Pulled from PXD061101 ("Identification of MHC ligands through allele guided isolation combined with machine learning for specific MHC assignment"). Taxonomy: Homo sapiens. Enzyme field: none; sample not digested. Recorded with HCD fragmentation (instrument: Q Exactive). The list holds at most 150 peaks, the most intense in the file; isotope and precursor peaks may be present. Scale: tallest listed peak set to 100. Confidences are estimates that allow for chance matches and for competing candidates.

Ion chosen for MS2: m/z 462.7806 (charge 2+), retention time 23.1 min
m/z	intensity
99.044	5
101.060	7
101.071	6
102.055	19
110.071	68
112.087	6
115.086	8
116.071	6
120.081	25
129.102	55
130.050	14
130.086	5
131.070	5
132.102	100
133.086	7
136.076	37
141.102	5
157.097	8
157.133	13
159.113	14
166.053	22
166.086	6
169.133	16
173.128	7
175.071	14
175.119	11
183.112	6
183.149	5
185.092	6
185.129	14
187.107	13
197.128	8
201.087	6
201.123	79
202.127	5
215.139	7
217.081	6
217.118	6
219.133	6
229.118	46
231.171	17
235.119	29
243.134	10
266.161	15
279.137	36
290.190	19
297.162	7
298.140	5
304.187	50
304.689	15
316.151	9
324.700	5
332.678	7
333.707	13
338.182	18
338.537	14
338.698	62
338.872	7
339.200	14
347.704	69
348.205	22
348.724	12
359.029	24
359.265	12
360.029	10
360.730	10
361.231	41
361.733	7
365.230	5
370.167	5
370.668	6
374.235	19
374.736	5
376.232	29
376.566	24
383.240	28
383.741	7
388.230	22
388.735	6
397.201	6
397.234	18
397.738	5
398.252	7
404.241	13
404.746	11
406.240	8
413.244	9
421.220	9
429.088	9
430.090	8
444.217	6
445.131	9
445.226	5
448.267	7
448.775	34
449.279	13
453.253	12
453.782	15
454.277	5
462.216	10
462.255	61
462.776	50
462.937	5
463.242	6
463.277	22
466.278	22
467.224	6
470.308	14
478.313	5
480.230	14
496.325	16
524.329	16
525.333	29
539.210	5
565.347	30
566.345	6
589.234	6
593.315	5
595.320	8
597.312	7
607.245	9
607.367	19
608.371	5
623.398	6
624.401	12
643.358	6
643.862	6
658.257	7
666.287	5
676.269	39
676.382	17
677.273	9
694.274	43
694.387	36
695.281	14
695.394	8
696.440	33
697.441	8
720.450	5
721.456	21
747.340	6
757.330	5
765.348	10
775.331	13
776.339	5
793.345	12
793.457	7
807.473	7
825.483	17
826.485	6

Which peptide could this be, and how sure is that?
VESLHKVL [0.99]

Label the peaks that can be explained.
E immonium 102.06 | H immonium 110.07 | y1 132.10 | a2 201.12 | a2 isotope 202.13 | b2 229.12 | y2 231.17 | b3-H2O 298.14 | b3 316.15 | internal-SLH 338.18 | y6++ 348.72 | y3 359.27 | internal-HKV 365.23 | b7-H2O++ 388.23 | b7-H2O++ isotope 388.74 | b7++ 397.23 | b7++ isotope 397.74 | y7-H2O++ 404.24 | y7-H2O++ isotope 404.75 | y7++ 413.24 | precursor++ 462.78 | precursor++ isotope 463.28 | internal-SLHK 466.28 | internal-ESLH 467.22 | y4-H2O 478.31 | y4 496.33 | b6-H2O 676.38 | b6 694.39 | b6 isotope 695.39 | y6 696.44 | y6 isotope 697.44 | b7 793.46 | y7-H2O 807.47 | y7 825.48 | y7 isotope 826.49

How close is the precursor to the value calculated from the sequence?
Error +2.8 ppm vs. calculated m/z 462.7793.

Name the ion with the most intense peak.
The peak at m/z 132.102 is assigned to y1, which represents the last residue (L), charge 1+.

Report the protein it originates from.
Nucleoporin p54 (NUP54, Q7Z3B4), residues 210 to 217.